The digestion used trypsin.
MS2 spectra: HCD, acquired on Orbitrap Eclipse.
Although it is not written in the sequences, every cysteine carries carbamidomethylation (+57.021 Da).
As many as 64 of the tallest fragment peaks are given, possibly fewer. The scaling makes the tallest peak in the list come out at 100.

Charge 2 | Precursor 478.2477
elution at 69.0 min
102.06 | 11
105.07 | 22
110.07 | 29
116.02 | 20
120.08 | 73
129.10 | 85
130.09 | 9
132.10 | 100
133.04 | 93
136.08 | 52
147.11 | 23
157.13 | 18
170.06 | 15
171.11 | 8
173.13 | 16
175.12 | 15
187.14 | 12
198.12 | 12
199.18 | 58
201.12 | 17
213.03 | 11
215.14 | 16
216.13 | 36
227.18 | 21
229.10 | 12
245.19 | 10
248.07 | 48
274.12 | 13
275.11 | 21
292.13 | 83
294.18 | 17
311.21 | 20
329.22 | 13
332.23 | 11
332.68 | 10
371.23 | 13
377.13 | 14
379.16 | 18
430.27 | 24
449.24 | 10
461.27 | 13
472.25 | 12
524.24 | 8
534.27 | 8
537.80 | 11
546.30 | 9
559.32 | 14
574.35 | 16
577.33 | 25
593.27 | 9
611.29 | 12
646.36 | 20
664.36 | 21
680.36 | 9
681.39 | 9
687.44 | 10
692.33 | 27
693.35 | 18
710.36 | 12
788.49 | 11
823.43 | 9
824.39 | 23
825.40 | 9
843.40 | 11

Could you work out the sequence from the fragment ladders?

The uncharged mass of the precursor at m/z 478.2477 (2+) is 954.481 Da.

y series, reading in from the C-terminus, initial value water plus a proton (19.018):
y1 132.10: +113.08 = L/I
y2 292.13: +160.03 = C(+57.02)
y3 379.16: +87.03 = S
Whole peptide (MH+) minus the last y ion: 576.33 = a stretch of undetermined residues

b series, read from the N-terminus, starting from a proton (1.007):
b2 216.13: +215.12 = maybe K + S; order not shown
b3 329.22: +113.09 = L/I
b4 430.27: +101.05 = T
b5 577.33: +147.06 = F
b6 664.36: +87.03 = S
b7 824.39: +160.03 = C(+57.02)
MH+ less water exceeds the last b ion by 113.09, corresponding to L/I

Combined: {215.12}LTFSCL. These steps give only the mass of each gap. Read L as L or I.

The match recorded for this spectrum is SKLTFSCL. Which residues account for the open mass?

SK accounts for the 215.12 gap (calc. 215.127).
Whole peptide: calculated 954.484 Da, measured 954.481.

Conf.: 0.99
Identified fragments: 132.10 y1, 292.13 y2, 379.16 y3, 216.13 b2, 329.22 b3, 430.27 b4, 577.33 b5, 664.36 b6, 332.68 b6²⁺, 824.39 b7, 274.12 y2-H2O, 198.12 b2-H2O, 311.21 b3-H2O, 559.32 b5-H2O, 646.36 b6-H2O, 449.24 internal-LTFS, 120.08 Imm-F, 133.04 Imm-C(cam)